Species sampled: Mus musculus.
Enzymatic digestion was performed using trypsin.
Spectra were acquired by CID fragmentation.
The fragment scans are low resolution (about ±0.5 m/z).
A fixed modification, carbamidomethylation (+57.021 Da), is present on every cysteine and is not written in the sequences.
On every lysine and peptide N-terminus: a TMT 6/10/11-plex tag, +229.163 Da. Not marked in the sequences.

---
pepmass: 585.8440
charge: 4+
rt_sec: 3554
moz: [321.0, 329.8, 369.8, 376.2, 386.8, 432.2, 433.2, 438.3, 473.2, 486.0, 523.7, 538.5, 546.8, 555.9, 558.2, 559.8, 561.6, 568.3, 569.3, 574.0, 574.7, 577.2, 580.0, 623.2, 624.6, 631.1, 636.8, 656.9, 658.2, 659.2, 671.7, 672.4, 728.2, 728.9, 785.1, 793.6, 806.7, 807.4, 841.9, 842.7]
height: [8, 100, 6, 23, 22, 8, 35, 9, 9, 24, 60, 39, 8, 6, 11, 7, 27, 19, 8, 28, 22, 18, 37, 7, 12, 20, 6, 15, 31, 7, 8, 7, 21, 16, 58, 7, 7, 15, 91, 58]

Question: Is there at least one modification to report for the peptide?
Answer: No modification to report.

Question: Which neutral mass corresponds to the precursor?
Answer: 2339.347 Da, obtained as 4 × (m/z − 1.00728).

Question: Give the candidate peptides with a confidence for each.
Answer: {"SAGKYDVYLINPQGK": "99%"}

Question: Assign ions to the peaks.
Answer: y1 = 376.2, y2 = 433.2, y4 = 658.2, y4^2 = 329.8, y5^2 = 386.8, y9^2 = 631.1, b9^2 = 728.9, b10^2 = 785.1, b11^2 = 841.9, y4+i = 659.2

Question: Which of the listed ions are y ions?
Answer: y1, y2, y4, y5 and y9.

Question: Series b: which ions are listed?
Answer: b9, b10 and b11.